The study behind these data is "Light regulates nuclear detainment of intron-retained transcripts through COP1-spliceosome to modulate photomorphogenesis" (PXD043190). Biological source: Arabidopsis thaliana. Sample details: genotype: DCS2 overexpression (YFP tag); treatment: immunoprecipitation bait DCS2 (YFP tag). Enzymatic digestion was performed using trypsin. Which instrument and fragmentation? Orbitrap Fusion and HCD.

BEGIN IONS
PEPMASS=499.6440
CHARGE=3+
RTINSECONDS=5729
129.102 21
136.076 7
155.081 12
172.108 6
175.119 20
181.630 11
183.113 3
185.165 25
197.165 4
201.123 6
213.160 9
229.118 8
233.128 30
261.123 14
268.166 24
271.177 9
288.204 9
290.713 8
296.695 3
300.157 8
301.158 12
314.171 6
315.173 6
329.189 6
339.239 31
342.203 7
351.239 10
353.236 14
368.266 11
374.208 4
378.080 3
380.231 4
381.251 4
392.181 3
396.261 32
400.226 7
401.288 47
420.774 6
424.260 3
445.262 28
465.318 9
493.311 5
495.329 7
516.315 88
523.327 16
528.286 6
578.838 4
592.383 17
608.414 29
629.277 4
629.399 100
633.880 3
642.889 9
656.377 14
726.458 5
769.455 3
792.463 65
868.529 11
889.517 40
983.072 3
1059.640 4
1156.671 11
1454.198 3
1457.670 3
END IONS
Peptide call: LVKPGLPYLDIIR, high, 99%
Theoretical neutral mass: 1495.9126 Da
Precursor error: -1.6 ppm
Bond coverage: 10 of 12
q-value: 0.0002
Precursor neutral mass: 1495.910 Da
Specificity: one end was not made by the enzyme
Ions assigned: [(136.076, "imm. Y"), (155.081, "int PG"), (175.119, "y1"), (185.165, "a2"), (201.123, "int LD-28"), (213.160, "b2"), (229.118, "int LD"), (233.128, "int PY-28"), (261.123, "int PY"), (268.166, "int PGL"), (271.177, "y2-17"), (288.204, "y2"), (342.203, "int LDI"), (353.236, "b7^2"), (374.208, "int LPY"), (392.181, "int YLD"), (396.261, "int KPGL"), (401.288, "y3"), (445.262, "y7^2"), (495.329, "b5"), (516.315, "y4"), (528.286, "int PGLPY"), (578.838, "y10^2"), (608.414, "b6"), (629.399, "y5"), (633.880, "y11-18^2"), (642.889, "y11^2"), (792.463, "y6"), (868.529, "b8"), (889.517, "y7"), (1156.671, "y10")]